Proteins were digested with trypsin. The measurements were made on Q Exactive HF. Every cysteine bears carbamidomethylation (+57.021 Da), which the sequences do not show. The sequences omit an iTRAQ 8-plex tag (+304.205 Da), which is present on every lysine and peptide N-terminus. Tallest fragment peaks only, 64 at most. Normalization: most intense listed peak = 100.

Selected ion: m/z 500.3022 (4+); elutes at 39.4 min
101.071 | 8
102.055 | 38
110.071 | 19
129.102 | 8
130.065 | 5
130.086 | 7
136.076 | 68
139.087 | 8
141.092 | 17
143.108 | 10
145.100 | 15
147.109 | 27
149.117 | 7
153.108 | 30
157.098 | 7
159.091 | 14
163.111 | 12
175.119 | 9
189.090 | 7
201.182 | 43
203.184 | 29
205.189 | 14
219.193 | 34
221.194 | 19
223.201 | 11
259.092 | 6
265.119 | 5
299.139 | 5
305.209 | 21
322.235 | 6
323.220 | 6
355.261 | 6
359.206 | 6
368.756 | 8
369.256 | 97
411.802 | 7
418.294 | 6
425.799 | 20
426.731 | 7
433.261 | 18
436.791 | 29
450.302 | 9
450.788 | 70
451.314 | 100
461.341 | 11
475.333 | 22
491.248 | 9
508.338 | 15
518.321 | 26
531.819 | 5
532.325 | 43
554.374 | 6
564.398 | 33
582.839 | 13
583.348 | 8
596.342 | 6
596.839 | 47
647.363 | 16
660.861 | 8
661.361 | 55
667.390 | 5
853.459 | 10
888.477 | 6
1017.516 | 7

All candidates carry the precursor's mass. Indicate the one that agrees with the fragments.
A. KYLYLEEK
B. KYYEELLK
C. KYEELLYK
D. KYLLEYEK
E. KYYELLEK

B. Ion matches (b and y): 3 for A, 7 for B, 3 for C, 3 for D and 5 for E.

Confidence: 99%
Annotation: 451.314: y1 | 369.256: b1++ | 450.788: b2++ | 136.076: Imm-Y | 661.361: b5++ | 596.839: b4++ | 532.325: b3++ | 102.055: Imm-E | 564.398: y2 | 305.209: whole tag | 259.092: internal-EE